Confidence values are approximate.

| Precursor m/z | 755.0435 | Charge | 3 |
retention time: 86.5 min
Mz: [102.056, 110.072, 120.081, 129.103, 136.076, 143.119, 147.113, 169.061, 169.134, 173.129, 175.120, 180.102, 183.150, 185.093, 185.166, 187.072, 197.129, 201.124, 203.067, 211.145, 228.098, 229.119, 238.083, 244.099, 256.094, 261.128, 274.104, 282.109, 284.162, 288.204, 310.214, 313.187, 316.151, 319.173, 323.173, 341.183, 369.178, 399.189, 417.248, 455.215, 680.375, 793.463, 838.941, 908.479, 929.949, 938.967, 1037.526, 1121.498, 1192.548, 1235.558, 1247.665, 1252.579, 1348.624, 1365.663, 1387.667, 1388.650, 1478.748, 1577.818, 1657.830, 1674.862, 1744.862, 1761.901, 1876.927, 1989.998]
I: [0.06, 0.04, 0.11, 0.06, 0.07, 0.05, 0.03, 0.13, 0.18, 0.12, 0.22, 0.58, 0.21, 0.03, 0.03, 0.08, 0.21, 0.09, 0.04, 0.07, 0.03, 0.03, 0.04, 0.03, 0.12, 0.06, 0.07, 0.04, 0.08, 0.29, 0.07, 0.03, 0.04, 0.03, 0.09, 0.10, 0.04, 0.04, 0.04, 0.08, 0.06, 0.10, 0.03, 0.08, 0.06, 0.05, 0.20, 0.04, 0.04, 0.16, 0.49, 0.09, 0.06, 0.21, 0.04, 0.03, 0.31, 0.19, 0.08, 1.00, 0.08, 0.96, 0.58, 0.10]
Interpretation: EGSLDSPVIINC(cam)FEREEIR, 99%
Formula: C96H155N27O34S; Precursor error: +6.0 ppm; Explained intensity: 67%; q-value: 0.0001; Observed mass: 2262.109 Da; Order not fixed by the main ion series: E1-G2, N11-E16
Annotation: 1674.862 y(13); 1761.901 y(14); 1876.927 y(15); 1478.748 y(11); 288.204 y(2); 175.120 y(1); 1365.663 y(10); 197.129 PV internal; 1577.818 y(12); 169.134 PV-CO internal; 1235.558 y(9)-NH3; 169.061 b(2)-H2O; 256.094 b(3)-H2O; 173.129 SL-CO internal; 120.081 imm(F); 1989.998 y(16); 201.124 SL internal; 1252.579 y(9); 187.072 b(2); 284.162 SPV internal; 1657.830 y(13)-NH3; 1744.862 y(14)-NH3; 310.214 PVI internal; 274.104 b(3); 102.056 a(1); 938.967 y(15)^2; 316.151 SLD internal; 203.067 DS internal; 369.178 b(4)-H2O; 1121.498 y(8)-NH3; 417.248 y(3); 399.189 DSPV internal; 185.093 SP internal; 229.119 LD internal

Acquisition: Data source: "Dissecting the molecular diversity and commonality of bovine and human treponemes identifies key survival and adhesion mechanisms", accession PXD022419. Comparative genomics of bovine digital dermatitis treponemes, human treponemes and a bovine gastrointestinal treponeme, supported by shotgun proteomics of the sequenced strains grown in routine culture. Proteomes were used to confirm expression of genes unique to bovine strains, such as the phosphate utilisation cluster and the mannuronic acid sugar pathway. Experimental condition: organism: Treponema sp. T19; material: cell pellet. Digestion enzyme: trypsin. These spectra were measured on Q Exactive.